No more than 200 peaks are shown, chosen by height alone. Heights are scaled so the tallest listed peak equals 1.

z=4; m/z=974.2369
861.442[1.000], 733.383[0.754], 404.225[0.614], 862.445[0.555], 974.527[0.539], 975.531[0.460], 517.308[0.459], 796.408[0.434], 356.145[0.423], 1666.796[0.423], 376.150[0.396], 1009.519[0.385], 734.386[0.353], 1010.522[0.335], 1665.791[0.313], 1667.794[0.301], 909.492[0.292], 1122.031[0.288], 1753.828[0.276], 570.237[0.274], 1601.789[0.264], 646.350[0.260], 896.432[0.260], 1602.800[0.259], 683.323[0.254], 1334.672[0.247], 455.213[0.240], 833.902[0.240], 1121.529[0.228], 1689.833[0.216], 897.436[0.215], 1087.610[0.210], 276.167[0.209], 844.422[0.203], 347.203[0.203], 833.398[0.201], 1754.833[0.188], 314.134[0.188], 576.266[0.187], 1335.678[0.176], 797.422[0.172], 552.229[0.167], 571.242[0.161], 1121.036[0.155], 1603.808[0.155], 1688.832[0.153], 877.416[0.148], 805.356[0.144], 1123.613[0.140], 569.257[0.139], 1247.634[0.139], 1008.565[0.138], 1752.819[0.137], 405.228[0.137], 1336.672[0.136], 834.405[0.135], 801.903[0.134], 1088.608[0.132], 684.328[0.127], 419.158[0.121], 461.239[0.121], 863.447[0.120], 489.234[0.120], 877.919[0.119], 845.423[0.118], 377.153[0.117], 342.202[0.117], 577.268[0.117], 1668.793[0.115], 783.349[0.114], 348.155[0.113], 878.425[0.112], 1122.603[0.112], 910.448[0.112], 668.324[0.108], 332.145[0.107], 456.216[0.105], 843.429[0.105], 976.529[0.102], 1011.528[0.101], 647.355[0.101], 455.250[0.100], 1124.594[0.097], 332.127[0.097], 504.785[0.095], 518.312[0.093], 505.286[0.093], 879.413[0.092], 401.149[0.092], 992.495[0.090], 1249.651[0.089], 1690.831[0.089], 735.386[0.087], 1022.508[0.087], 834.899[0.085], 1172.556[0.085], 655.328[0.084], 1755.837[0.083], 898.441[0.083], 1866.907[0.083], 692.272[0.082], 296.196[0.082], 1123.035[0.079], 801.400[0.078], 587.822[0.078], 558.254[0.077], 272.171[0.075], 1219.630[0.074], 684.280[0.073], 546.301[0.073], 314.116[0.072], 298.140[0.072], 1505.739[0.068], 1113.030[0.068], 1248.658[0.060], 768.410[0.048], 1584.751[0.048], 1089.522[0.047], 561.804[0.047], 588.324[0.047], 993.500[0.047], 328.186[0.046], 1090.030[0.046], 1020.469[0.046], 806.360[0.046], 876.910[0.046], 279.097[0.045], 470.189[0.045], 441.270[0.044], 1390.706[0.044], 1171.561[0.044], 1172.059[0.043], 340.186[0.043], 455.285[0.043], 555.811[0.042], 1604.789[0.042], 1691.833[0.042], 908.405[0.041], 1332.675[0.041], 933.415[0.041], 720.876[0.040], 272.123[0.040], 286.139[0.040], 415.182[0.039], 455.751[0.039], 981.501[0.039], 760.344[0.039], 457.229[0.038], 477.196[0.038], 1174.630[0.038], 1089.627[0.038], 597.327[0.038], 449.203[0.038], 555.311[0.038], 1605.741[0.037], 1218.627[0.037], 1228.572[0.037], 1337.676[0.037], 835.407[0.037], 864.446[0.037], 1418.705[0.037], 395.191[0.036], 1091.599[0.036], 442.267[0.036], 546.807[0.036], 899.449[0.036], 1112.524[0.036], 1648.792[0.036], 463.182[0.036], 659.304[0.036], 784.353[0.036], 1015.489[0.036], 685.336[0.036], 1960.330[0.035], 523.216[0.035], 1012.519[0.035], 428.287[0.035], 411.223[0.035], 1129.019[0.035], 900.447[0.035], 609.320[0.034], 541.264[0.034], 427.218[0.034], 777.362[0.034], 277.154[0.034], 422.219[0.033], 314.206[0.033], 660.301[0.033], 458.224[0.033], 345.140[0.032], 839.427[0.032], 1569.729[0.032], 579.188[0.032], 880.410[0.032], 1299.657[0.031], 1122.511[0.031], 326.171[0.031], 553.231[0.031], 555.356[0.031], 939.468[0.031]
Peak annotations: 272.123 = int(SPS) | 276.167 = y2 | 277.154 = int(YL) | 279.097 = int(DY) | 296.196 = int(IVT-H2O) | 314.116 = int(PSM(ox)-H2O) | 314.134 = int(TPD) | 314.206 = int(IVT) | 328.186 = int(VDL) | 332.127 = int(PSM(ox)) | 332.145 = int(TTE) | 342.202 = int(DLI) | 345.140 = int(QSE) | 347.203 = y3 | 356.145 = int(PEE) | 376.150 = int(PDY) | 377.153 = int(PDY) 13C | 404.225 = y4 | 405.228 = y4 13C | 419.158 = int(SPSM(ox)) | 422.219 = y8-H2O²⁺ | 441.270 = int(VDLI) | 442.267 = int(LIQS) | 455.213 = int(PEEV) | 455.285 = int(DLII) | 457.229 = int(EVDL) | 458.224 = int(IQSE) | 461.239 = int(YLSP) | 470.189 = int(NPEE) | 477.196 = int(TPDY) | 489.234 = int(PDYL) | 517.308 = y5 | 518.312 = y5 13C | 541.264 = a5 | 552.229 = b5-NH3 | 553.231 = b5-NH3 13C | 569.257 = b5 | 570.237 = int(PEEVD) | 571.242 = int(PEEVD) 13C | 576.266 = int(PDYLS) | 577.268 = int(PDYLS) 13C | 579.188 = int(PSM(ox)SC(cam)) | 646.350 = y6 | 647.355 = y6 13C | 668.324 = b6 | 683.323 = int(PEEVDL) | 684.328 = int(PEEVDL) 13C | 685.336 = int(PEEVDL) 13C2 | 692.272 = int(PSM(ox)SC(cam)L) | 733.383 = y7 | 734.386 = y7 13C | 735.386 = y7 13C2 | 783.349 = b7 | 784.353 = b7 13C | 801.400 = y15-CH4SO²⁺ | 801.903 = y15-CH4SO²⁺ 13C | 833.398 = y15²⁺ | 833.902 = y15²⁺ 13C | 834.405 = y15²⁺ 13C2 | 834.899 = y15²⁺ 13C3 | 843.429 = y8-H2O | 844.422 = y8-NH3 | 845.423 = y8-NH3 13C | 861.442 = y8 | 862.445 = y8 13C | 863.447 = y8 13C2 | 864.446 = y8 13C3 | 876.910 = y16²⁺ | 879.413 = b8-NH3 | 880.410 = b8-NH3 13C | 896.432 = b8 | 897.436 = b8 13C | 898.441 = b8 13C2 | 899.449 = b8 13C3 | 992.495 = b9-NH3 | 993.500 = b9-NH3 13C | 1009.519 = b9 | 1010.522 = b9 13C | 1011.528 = b9 13C2 | 1087.610 = y10 | 1088.608 = y10 13C | 1112.524 = y20-NH3²⁺ | 1113.030 = y20-NH3²⁺ 13C | 1121.036 = y20²⁺ | 1121.529 = y20²⁺ 13C | 1122.031 = y20²⁺ 13C2 | 1122.603 = b10 | 1123.613 = b10 13C | 1171.561 = y21²⁺ | 1172.059 = y21²⁺ 13C | 1172.556 = y21²⁺ 13C2 | 1247.634 = y11 | 1334.672 = y12 | 1335.678 = y12 13C | 1336.672 = y12 13C2 | 1337.676 = y12 13C3 | 1601.789 = y15-CH4SO | 1602.800 = y15-CH4SO 13C | 1603.808 = y15-CH4SO 13C2 | 1604.789 = y29-H2O²⁺ | 1665.791 = y15 | 1666.796 = y15 13C | 1667.794 = y15 13C2 | 1668.793 = y15 13C3 | 1688.832 = y16-CH4SO | 1689.833 = y16-CH4SO 13C | 1690.831 = y16-CH4SO 13C2 | 1691.833 = y16-CH4SO 13C3 | 1752.819 = y16 | 1753.828 = y16 13C | 1754.833 = y16 13C2 | 1755.837 = y16 13C3
Rank 1: VNPEEVDLIIVTTETPDYLSPSM(ox)SC(cam)LIQSEIGATR 99%
Modified residues: oxidation on M23 and carbamidomethylation on C25
Calculated mass: 3892.8962 Da
Mass error: +5.7 ppm
Explained intensity: 73%
Bond coverage: 20 of 34
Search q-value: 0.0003
Protein match: Beta-ketoacyl-[acyl-carrier-protein] synthase III (fabH, A3DDZ1)
Location: 72-106
Measured neutral mass: 3892.918 Da

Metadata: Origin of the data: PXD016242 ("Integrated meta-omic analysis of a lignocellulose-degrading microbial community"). Recorded for this sample: organism: SEM1b microbial consortium (Ruminiclostridium thermocellum, Coprothermobacter proteolyticus, Methanothermobacter thermautotrophicus and others); material: cells from culture; medium: spruce cellulose medium; time: 13 h. Proteolytic enzyme: trypsin. Data were collected with HCD fragmentation on Q Exactive.